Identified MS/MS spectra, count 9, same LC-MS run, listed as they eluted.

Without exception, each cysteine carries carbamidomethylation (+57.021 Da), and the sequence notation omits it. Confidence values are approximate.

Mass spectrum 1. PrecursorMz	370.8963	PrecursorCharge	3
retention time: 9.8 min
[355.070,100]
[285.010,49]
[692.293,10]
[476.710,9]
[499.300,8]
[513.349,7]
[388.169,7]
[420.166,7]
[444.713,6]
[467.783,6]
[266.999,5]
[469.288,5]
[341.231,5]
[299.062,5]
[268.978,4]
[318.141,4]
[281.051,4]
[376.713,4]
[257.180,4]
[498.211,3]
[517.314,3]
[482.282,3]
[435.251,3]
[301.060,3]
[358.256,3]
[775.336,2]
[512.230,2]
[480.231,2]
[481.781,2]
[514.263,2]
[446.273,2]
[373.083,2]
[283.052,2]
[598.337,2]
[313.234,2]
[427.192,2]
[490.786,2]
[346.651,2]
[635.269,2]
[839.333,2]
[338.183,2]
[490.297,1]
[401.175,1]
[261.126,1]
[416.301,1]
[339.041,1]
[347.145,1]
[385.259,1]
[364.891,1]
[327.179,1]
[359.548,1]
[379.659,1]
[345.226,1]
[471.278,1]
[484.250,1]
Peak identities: 416.301 [y(3)], 513.349 [y(4)], 257.180 [y(4)^2+], 341.231 [b(3)], 469.288 [b(4)], 598.337 [b(5)], 313.234 [a(3)], 364.891 [precursor-H2O^3+]
Putative peptide: RALQEPLRK (90%)
Mass error: +0.1 ppm
Share of listed intensity explained: 9%
Protein match: Chaperonin GroEL 1 (groEL1, Q1D3Y5)
Order not fixed by the main ion series: R1-L3, L7-K9

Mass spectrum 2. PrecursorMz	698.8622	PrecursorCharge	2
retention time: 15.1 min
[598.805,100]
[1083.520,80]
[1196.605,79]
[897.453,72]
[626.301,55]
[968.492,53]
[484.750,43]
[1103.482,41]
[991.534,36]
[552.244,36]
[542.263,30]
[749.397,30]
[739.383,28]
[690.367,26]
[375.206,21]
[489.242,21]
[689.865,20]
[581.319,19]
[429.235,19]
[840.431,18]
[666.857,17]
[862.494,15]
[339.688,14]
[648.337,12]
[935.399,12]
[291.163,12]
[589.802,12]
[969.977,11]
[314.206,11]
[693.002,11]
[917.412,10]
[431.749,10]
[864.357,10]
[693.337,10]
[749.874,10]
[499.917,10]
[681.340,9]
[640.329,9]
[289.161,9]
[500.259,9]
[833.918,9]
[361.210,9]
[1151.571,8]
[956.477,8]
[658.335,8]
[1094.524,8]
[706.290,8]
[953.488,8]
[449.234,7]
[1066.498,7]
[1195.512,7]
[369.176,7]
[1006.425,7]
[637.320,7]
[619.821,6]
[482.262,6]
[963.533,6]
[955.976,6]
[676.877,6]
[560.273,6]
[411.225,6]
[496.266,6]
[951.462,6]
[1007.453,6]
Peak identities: 489.242 [y(4)], 626.301 [y(5)], 739.383 [y(6)], 840.431 [y(7)], 897.453 [y(8)], 449.234 [y(8)^2+], 968.492 [y(9)], 484.750 [y(9)^2+], 1083.520 [y(10)], 542.263 [y(10)^2+], 1196.605 [y(11)], 598.805 [y(11)^2+], 648.337 [y(12)^2+], 314.206 [b(3)], 429.235 [b(4)], 658.335 [b(7)], 1151.571 [b(11)], 951.462 [y(9)-NH3], 1066.498 [y(10)-NH3], 589.802 [y(11)-H2O^2+], 411.225 [b(4)-H2O], 482.262 [b(5)-H2O], 640.329 [b(7)-H2O], 689.865 [precursor-H2O^2+], 690.367 [precursor-H2O^2+ isotope]
Putative peptide: TVLDAGTIHNEAR (99%)
Mass error: -0.6 ppm
Share of listed intensity explained: 61%
Protein match: SET domain protein (MXAN_2378, Q1D9S5)
Order not fixed by the main ion series: N10-E11, A12-R13

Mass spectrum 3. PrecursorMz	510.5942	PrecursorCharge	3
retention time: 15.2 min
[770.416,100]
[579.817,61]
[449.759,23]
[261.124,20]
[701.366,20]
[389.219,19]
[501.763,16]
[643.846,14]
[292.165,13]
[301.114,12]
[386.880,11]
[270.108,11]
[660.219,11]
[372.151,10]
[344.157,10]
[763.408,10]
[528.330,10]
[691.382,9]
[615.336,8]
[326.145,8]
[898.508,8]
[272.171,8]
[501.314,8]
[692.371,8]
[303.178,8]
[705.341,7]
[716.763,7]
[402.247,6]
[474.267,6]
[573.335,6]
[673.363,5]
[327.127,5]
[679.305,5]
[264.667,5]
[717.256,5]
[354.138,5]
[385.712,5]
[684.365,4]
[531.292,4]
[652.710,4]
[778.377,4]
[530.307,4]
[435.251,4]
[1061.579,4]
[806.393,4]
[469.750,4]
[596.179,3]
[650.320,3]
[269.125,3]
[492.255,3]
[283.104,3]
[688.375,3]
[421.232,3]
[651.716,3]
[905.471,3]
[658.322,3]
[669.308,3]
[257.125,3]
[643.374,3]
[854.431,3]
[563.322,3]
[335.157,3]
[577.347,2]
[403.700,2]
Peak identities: 303.178 [y(3)], 402.247 [y(4)], 501.314 [y(5)], 673.363 [y(7)], 770.416 [y(8)], 385.712 [y(8)^2+], 898.508 [y(9)], 449.759 [y(9)^2+], 1061.579 [y(10)], 531.292 [y(10)^2+], 579.817 [y(11)^2+], 615.336 [y(12)^2+], 643.846 [y(13)^2+], 701.366 [y(14)^2+], 301.114 [b(4)], 372.151 [b(5)], 283.104 [b(4)-H2O], 354.138 [b(5)-H2O], 344.157 [a(5)], 261.124 [int. PY], 270.108 [int. PGD], 292.165 [int. YK], 389.219 [int. PYK], 658.322 [int. PYKPGD]
Putative peptide: GADGAPYKPGDVVAGR (99%)
Mass error: -1.7 ppm
Share of listed intensity explained: 64%
Protein match: Protein kinase domain protein (MXAN_2077, Q1DAL7)
Order not fixed by the main ion series: G1-A2, G10-D11, A14-R16

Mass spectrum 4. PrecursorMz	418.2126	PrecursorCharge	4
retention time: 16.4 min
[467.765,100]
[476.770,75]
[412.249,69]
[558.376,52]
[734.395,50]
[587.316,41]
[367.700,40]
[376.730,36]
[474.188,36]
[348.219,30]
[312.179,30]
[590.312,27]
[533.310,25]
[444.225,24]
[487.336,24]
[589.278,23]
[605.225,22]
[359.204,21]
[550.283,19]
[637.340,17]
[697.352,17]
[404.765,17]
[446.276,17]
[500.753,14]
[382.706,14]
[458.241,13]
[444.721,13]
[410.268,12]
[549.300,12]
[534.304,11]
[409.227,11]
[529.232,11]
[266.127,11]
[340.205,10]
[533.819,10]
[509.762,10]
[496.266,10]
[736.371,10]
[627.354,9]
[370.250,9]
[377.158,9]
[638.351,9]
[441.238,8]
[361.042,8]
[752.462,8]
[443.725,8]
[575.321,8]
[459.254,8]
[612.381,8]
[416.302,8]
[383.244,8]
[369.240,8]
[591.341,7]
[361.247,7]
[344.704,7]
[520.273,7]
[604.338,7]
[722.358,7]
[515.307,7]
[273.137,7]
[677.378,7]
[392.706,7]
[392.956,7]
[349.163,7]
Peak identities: 416.302 [y(3)], 487.336 [y(4)], 558.376 [y(5)], 348.219 [y(6)^2+], 752.462 [y(7)], 376.730 [y(7)^2+], 412.249 [y(8)^2+], 476.770 [y(9)^2+], 533.310 [y(10)^2+], 392.956 [y(14)^4+], 474.188 [b(4)], 605.225 [b(5)], 467.765 [y(9)-H2O^2+], 590.312 [y(11)-NH3^2+], 266.127 [int. AGH]
Putative peptide: TQEDMLEAGHAALKR (99%)
Mass error: -2.4 ppm
Share of listed intensity explained: 45%
Protein match: D-beta-D-heptose 7-phosphate kinase (MXAN_4710, Q1D3A1)
Order not fixed by the main ion series: Q2-D4, L13-R15

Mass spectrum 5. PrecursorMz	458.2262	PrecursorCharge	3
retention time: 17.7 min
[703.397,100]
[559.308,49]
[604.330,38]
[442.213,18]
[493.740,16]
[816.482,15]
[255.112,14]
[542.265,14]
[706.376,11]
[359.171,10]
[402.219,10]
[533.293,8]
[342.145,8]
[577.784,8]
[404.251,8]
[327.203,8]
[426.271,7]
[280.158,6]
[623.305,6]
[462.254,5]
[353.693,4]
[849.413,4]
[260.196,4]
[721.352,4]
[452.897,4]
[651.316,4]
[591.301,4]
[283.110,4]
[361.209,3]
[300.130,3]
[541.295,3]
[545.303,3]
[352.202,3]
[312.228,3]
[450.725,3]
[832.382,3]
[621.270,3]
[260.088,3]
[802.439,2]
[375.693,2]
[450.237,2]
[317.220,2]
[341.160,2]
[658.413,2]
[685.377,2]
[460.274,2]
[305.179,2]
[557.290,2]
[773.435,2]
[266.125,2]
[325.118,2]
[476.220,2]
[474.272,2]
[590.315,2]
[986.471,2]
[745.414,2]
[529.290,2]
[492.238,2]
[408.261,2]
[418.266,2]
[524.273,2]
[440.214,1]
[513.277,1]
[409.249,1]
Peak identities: 305.179 [y(3)], 418.266 [y(4)], 533.293 [y(5)], 590.315 [y(6)], 721.352 [y(7)], 849.413 [y(8)], 986.471 [y(9)], 493.740 [y(9)^2+], 542.265 [y(10)^2+], 577.784 [y(11)^2+], 651.316 [y(12)^2+], 832.382 [y(8)-NH3]
Putative peptide: AFAPHQMGDLTGK (90%)
Mass error: -2.7 ppm
Share of listed intensity explained: 15%
Protein match: SNF2/helicase domain protein (MXAN_2258, Q1DA44)
Order not fixed by the main ion series: T11-K13
Looks chimeric with: VLVAESGLK [z=2] - 260.196 [y(2)], 312.228 [b(3)], 317.220 [y(3)], 404.251 [y(4)], 604.330 [y(6)], 703.397 [y(7)], 816.482 [y(8)]

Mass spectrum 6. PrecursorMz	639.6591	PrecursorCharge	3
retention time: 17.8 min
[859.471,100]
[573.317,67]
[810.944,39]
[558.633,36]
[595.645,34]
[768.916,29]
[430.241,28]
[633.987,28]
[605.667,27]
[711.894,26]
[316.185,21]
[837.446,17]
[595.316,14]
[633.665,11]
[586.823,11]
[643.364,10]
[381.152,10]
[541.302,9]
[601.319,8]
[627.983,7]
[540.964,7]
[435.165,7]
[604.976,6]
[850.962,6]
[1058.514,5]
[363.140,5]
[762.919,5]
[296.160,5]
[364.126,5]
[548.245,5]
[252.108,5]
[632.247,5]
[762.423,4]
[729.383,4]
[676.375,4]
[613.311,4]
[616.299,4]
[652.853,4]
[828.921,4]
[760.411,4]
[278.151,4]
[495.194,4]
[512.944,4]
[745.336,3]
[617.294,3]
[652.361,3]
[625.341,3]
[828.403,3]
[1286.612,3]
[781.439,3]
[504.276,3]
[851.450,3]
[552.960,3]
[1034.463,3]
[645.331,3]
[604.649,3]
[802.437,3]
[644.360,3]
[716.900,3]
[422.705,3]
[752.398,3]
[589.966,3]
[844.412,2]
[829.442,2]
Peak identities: 316.185 [y(5)^2+], 859.471 [y(7)], 430.241 [y(7)^2+], 586.823 [y(10)^2+], 643.364 [y(11)^2+], 711.894 [y(12)^2+], 768.916 [y(13)^2+], 512.944 [y(13)^3+], 837.446 [y(14)^2+], 558.633 [y(14)^3+], 601.319 [y(15)^3+], 381.152 [b(3)], 495.194 [b(4)], 632.247 [b(5)], 745.336 [b(6)], 844.412 [b(7)], 422.705 [b(7)^2+], 1286.612 [b(11)], 363.140 [b(3)-H2O], 364.126 [b(3)-NH3], 633.987 [precursor-NH3^3+], 252.108 [int. HN]
Putative peptide: DQHNHIVVDLDNVSRR (99%)
Mass error: -3.0 ppm
Share of listed intensity explained: 52%
Protein match: diguanylate cyclase (MXAN_1525, Q1DC46)
Order not fixed by the main ion series: V8-D9, L10-D11, N12-R16

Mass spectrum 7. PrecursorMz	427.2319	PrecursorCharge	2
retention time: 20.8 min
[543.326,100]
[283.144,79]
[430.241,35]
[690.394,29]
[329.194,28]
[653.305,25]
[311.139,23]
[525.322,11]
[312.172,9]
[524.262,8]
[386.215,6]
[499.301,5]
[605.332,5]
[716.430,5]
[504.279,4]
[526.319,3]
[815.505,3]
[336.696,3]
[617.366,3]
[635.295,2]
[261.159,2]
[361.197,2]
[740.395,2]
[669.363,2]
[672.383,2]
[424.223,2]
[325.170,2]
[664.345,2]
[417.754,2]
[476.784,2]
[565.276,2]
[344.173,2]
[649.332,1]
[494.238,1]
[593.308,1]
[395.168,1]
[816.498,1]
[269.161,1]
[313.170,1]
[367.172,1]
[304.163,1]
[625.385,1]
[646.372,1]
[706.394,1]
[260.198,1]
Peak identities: 329.194 [y(3)], 430.241 [y(4)], 543.326 [y(5)], 690.394 [y(6)], 311.139 [b(2)], 424.223 [b(3)], 672.383 [y(6)-H2O], 336.696 [y(6)-H2O^2+], 283.144 [a(2)], 261.159 [int. FL]
Putative peptide: YFLTPGR (99%)
Mass error: -0.2 ppm
Share of listed intensity explained: 71%
Protein match: Calcineurin-like phosphoesterase domain-containing protein (MXAN_4186, Q1D4R2)
Order not fixed by the main ion series: P5-R7
Looks chimeric with: AGEAHVVLSLER [z=3] - 304.163 [y(2)], 504.279 [y(4)], 565.276 [b(6)], 617.366 [y(5)], 664.345 [b(7)], 716.430 [y(6)], 815.505 [y(7)]

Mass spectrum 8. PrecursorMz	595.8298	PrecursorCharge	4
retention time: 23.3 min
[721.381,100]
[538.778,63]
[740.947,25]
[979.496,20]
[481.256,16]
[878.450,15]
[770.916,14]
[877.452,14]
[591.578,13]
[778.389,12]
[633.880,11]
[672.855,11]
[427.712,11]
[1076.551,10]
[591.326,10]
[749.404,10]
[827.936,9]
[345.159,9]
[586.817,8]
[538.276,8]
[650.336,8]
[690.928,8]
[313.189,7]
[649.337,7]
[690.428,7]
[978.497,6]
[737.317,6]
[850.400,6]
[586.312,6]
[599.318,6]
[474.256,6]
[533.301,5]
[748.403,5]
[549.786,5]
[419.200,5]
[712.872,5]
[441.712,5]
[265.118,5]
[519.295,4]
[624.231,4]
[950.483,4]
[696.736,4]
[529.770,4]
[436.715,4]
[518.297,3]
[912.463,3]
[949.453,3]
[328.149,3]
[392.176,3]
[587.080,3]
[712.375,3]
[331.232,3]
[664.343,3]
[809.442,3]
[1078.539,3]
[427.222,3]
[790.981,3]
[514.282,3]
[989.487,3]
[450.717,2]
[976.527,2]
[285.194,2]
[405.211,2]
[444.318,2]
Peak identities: 331.232 [y(3)], 444.318 [y(4)], 633.880 [y(12)^2+], 690.428 [y(13)^2+], 740.947 [y(14)^2+], 696.736 [y(19)^3+], 450.717 [b(7)^2+], 664.343 [b(11)^2+], 912.463 [b(16)^2+], 328.149 [b(5)-NH3^2+], 392.176 [b(6)-H2O^2+], 441.712 [b(7)-H2O^2+], 712.375 [b(12)-NH3^2+], 265.118 [a(2)], 591.326 [precursor-H2O^4+], 591.578 [precursor-NH3^4+], 690.928 [y(13)^2+ isotope], 712.872 [b(12)-NH3^2+ isotope]
Putative peptide: EYHKNEVTIGRLPGNDIILAK (90%)
Mass error: -0.4 ppm
Share of listed intensity explained: 20%
Protein match: Type II/IV secretion system protein (MXAN_3107, Q1D7R3)
Order not fixed by the main ion series: E1-Y2, H3-V7, G10-R11, L12-D16, L19-K21

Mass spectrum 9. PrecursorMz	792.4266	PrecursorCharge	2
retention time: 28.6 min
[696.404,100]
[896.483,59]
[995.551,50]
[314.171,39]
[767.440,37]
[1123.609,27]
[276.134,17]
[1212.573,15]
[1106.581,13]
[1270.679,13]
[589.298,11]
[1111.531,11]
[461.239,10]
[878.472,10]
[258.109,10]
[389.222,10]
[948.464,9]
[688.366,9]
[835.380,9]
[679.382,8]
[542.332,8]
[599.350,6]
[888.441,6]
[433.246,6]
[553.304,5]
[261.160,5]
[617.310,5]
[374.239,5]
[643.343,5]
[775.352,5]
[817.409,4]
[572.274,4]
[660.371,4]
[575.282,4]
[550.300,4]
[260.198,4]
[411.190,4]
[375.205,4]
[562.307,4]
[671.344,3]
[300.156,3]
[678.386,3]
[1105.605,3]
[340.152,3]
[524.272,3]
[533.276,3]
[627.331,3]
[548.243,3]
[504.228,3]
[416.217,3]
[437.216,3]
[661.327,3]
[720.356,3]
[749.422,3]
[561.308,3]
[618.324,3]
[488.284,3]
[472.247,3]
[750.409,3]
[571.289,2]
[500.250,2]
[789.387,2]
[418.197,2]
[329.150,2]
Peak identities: 260.198 [y(2)], 374.239 [y(3)], 542.332 [y(5)], 599.350 [y(6)], 696.404 [y(7)], 767.440 [y(8)], 896.483 [y(9)], 995.551 [y(10)], 1123.609 [y(11)], 562.307 [y(11)^2+], 1270.679 [y(12)], 314.171 [b(3)], 461.239 [b(4)], 589.298 [b(5)], 688.366 [b(6)], 817.409 [b(7)], 888.441 [b(8)], 679.382 [y(7)-NH3], 750.409 [y(8)-NH3], 878.472 [y(9)-H2O], 1105.605 [y(11)-H2O], 1106.581 [y(11)-NH3], 553.304 [y(11)-H2O^2+], 627.331 [y(12)-NH3^2+], 571.289 [b(5)-H2O], 572.274 [b(5)-NH3], 671.344 [b(6)-NH3], 433.246 [a(4)], 660.371 [a(6)], 261.160 [int. LF], 276.134 [int. FQ], 300.156 [int. VEA], 375.205 [int. FQV], 437.216 [int. PGPAN], 488.284 [int. LFQV], 550.300 [int. PGPANL]
Putative peptide: AELFQVEAPGPANLK (99%)
Mass error: +2.0 ppm
Share of listed intensity explained: 79%
Protein match: Endonuclease MutS2 (mutS2, Q1D4Q8)
Order not fixed by the main ion series: A1-L3, P11-A12, L14-K15
Looks chimeric with: GAEITYIDELTSDR [z=2] - 258.109 [b(3)], 720.356 [y(6)], 835.380 [y(7)], 948.464 [y(8)], 1111.531 [y(9)], 1212.573 [y(10)]

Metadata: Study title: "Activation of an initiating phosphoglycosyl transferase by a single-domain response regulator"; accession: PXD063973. The material is from Myxococcus xanthus DK 1622. Sample conditions: strain: DK1622 background; material: cells. Digestion of the proteins employed trypsin. Fragment spectra were generated by HCD and measured on Orbitrap Exploris 480.